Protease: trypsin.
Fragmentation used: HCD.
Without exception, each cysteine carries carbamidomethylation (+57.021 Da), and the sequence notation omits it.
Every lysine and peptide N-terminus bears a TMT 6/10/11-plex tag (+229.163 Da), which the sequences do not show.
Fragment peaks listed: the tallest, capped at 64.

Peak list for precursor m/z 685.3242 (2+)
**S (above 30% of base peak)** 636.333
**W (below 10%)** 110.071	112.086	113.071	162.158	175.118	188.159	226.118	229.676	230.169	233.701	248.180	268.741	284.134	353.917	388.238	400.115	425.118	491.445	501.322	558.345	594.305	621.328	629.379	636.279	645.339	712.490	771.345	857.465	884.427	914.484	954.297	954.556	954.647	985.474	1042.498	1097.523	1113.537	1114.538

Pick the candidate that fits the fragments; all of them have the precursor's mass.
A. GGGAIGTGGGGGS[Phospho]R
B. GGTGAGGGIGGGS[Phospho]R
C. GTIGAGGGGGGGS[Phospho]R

Choice C, GTIGAGGGGGGGS[Phospho]R.

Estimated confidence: 99%
Peak assignments: {"R-NH3 immonium": 112.086, "y1": 175.118, "cleaved tag": 230.169, "b2": 388.238, "b3": 501.322, "b4": 558.345, "b5": 629.379, "precursor-H3PO4²⁺": 636.333, "y11-H3PO4": 771.345, "b9": 857.465, "y12-H3PO4": 884.427, "b10": 914.484, "y13-H3PO4": 985.474}